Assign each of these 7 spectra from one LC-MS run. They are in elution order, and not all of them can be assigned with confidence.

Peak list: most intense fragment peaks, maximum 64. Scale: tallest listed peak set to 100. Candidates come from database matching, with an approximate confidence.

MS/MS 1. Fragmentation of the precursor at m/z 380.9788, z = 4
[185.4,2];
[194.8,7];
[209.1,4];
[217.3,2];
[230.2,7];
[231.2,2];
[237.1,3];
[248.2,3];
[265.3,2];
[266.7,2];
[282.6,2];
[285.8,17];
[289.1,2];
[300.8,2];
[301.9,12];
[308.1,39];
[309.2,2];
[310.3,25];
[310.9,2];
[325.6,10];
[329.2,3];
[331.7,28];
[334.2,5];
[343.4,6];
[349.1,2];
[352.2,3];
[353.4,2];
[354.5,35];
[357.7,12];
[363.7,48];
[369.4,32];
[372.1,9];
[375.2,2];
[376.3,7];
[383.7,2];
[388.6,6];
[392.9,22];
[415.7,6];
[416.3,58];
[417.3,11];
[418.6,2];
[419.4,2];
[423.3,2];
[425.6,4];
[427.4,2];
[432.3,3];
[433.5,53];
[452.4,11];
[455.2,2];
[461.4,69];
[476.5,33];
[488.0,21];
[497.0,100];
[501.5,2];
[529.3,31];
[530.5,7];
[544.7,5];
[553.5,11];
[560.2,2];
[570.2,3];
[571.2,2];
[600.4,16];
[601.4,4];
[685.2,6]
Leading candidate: [TMT6plex]-SVIAHVDHGK[TMT6plex]
Est. probability: 99%
Molecular formula: C62[13C]8H115N17[15N]2O18; Observed mass: 1519.886 Da; Termini: one end was not made by the enzyme; Residues the ladder does not order: S1-V2, V6-D7
Annotated peaks: 285.8 y3++ | 308.1 y6+++ | 331.7 y7+++ | 363.7 b8+++ | 369.4 b5++ or y8+++ | 376.3 y1+ | 392.9 y5++ | 416.3 b2+ | 417.3 b2+ 13C | 433.5 y2+ | 452.4 y6-H2O++ | 461.4 y6++ | 476.5 b7++ | 488.0 y7-H2O++ | 497.0 y7++ | 529.3 b3+ | 530.5 b3+ 13C | 553.5 y8++ | 570.2 y3+ | 600.4 b4+ | 601.4 b4+ 13C

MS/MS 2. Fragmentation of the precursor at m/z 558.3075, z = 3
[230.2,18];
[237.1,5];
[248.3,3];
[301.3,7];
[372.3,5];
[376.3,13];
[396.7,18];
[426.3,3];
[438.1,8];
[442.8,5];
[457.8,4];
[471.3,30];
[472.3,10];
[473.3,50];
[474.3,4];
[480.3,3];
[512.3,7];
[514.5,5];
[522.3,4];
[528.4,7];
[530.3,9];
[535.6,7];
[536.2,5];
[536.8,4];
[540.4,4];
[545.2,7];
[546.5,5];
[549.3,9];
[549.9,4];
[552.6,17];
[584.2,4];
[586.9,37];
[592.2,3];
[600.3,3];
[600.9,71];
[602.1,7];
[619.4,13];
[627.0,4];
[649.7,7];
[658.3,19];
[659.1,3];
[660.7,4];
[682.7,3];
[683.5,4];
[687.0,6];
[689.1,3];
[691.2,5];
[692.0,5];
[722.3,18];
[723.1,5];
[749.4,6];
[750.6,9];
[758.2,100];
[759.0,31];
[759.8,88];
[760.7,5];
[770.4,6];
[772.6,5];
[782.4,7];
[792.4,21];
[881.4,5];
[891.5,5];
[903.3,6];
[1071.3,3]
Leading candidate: [TMT6plex]-AGNFYVPAEPK[TMT6plex], carrying a sodium ion in place of a proton (+21.982 Da) at an undetermined site
Est. probability: 90%
Observed mass: 1671.901 Da
Annotated peaks: 301.3 b1+ | 376.3 y1+ | 396.7 y5++ | 473.3 y2+ | 474.3 y2+ 13C | 552.6 prec-H2O+++ | 600.9 b9++ | 619.4 b4+ | 658.3 y9++ | 687.0 y10++ | 782.4 b5+ | 792.4 y5+ | 891.5 y6+

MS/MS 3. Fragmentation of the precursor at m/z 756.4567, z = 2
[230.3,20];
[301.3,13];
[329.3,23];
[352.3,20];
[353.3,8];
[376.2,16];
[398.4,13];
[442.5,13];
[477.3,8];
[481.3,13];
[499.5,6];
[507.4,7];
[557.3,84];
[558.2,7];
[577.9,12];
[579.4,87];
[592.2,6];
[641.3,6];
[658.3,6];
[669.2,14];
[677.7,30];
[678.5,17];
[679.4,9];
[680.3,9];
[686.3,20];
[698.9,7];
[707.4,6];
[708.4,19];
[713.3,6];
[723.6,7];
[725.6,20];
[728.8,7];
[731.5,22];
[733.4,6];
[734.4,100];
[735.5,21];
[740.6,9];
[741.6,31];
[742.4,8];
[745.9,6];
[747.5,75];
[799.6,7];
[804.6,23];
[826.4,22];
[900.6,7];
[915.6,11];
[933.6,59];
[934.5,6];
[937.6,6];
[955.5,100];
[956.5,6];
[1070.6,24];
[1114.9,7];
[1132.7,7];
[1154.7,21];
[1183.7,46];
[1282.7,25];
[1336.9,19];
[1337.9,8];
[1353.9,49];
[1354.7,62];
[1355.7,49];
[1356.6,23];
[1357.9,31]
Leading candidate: not identified
Observed mass: 1510.899 Da

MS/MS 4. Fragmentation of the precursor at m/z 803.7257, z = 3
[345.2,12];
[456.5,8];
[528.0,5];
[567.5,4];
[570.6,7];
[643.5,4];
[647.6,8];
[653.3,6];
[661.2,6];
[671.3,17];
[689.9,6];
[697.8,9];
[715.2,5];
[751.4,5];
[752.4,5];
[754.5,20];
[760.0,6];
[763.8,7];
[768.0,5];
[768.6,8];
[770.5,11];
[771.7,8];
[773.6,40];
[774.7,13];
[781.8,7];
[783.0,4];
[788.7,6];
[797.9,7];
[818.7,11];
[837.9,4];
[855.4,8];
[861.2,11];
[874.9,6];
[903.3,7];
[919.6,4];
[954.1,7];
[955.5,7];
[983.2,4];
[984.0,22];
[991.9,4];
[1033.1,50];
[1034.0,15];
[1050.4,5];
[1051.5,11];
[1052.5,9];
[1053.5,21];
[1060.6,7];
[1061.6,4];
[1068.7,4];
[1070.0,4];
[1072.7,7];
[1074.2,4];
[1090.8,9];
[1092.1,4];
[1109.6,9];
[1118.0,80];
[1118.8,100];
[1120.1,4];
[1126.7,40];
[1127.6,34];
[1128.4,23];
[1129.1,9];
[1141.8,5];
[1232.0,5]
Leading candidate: no reliable match
Observed mass: 2408.155 Da

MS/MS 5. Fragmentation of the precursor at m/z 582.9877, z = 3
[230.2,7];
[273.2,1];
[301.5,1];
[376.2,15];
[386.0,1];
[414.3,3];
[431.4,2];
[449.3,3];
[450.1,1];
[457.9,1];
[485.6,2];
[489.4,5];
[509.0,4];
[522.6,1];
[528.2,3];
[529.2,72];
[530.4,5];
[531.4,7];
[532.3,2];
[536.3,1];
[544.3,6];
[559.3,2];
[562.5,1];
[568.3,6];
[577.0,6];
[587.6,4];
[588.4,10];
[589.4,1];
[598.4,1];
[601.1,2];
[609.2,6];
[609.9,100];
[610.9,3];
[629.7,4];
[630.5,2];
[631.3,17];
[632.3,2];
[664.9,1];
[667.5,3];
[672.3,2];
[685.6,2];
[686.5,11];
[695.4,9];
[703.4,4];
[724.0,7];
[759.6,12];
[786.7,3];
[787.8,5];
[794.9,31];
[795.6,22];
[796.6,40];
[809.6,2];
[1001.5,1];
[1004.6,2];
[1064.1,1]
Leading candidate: [TMT6plex]-ALDTMNFDVIK[TMT6plex] plus a sodium ion in place of a proton (+21.982 Da), site not determined
Est. probability: 90%
Observed mass: 1745.941 Da
Annotated peaks: 376.2 y1+ | 414.3 b2+ | 489.4 y2+ | 529.2 b3+ | 530.4 b3+ 13C | 559.3 y7++ | 577.0 prec-H2O+++ | 588.4 y3+ | 589.4 y3+ 13C | 609.9 y8++ | 629.7 b9++ | 667.5 y9++ | 686.5 b10++ | 724.0 y10++

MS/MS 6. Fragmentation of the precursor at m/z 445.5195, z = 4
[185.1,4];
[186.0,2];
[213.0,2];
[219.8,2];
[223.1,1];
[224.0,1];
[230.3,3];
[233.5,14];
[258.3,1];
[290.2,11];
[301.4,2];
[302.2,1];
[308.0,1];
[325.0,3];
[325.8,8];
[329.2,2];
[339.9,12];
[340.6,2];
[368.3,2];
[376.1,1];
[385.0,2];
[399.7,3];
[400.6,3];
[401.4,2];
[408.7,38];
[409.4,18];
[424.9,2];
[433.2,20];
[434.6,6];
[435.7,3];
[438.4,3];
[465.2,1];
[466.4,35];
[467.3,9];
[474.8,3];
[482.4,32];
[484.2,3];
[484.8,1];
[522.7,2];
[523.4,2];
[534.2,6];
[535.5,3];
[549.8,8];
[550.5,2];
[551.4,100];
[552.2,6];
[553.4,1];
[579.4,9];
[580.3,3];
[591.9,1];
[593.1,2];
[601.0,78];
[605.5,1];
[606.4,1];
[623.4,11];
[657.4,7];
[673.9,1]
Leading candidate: unassigned
Observed mass: 1778.049 Da

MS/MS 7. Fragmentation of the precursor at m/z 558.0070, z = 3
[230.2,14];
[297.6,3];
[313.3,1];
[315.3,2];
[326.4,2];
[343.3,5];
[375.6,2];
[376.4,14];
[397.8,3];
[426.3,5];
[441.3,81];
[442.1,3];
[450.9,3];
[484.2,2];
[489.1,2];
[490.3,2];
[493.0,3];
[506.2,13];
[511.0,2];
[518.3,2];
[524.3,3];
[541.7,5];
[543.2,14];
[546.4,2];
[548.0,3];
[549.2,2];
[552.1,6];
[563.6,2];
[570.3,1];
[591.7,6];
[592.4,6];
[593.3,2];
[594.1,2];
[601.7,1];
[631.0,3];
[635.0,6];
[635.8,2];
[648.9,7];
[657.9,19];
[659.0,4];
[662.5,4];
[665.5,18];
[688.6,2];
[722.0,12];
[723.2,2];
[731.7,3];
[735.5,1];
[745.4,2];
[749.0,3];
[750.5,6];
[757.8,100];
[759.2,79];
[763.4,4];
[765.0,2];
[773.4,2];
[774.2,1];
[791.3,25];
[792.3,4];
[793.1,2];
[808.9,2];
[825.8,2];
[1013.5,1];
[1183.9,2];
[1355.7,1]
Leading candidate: unassigned
Observed mass: 1670.999 Da

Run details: The study covers Homo sapiens and Mus musculus. The study asks how the CTLH (GID) ubiquitin ligase complex, directed by YPEL5, eliminates RNA-regulatory proteins during late erythropoiesis. These runs are the 12 basic reversed-phase fractions of one TMT-multiplexed proteomics experiment on sorted blood reticulocytes, apparently comparing mice deficient in UBE2H or MAEA (CTLH pathway components) with controls. The sample was digested using trypsin. Fragmentation | CID. Fragment masses are of low resolution, good to about 0.5 m/z.